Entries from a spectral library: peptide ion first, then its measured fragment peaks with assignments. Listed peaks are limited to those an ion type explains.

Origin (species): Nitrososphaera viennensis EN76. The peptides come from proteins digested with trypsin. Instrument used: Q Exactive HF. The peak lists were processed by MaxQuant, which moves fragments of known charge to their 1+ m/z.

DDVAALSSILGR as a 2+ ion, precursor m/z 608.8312
86.097 : 0.511 = imm. L/I
175.119 : 0.192 = y1
201.123 : 0.078 = internal LS
203.067 : 0.071 = a2
231.061 : 0.339 = b2
232.141 : 0.170 = y2
242.150 : 0.072 = internal VAA
302.136 : 0.099 = a3
330.129 : 0.616 = b3
345.224 : 0.084 = y3
373.172 : 0.097 = a4
401.167 : 0.212 = b4
458.309 : 0.090 = y4
472.203 : 0.145 = b5
545.341 : 0.294 = y5
632.374 : 0.796 = y6
745.458 : 0.675 = y7
816.494 : 0.848 = y8
887.530 : 1.000 = y9
Assignment confidence: 0.99

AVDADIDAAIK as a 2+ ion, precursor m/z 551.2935
84.081 : 0.080 = imm. K-NH3
86.097 : 0.800 = imm. L/I
129.103 : 0.130 = y1-H2O
130.086 : 0.039 = y1-NH3
143.118 : 1.000 = a2
147.113 : 0.102 = y1
159.077 : 0.033 = internal DA-CO
171.113 : 0.333 = b2
187.072 : 0.045 = internal DA
215.103 : 0.050 = internal VD
260.197 : 0.069 = y2
286.140 : 0.133 = b3
300.156 : 0.046 = internal ADI
302.098 : 0.046 = internal DAD
331.234 : 0.061 = y3
371.193 : 0.043 = internal IDAA
402.271 : 0.089 = y4
415.181 : 0.044 = internal DADI
517.297 : 0.052 = y5
630.381 : 0.074 = y6
745.408 : 0.119 = y7
816.443 : 0.112 = y8
931.474 : 0.590 = y9
Assignment confidence: 0.99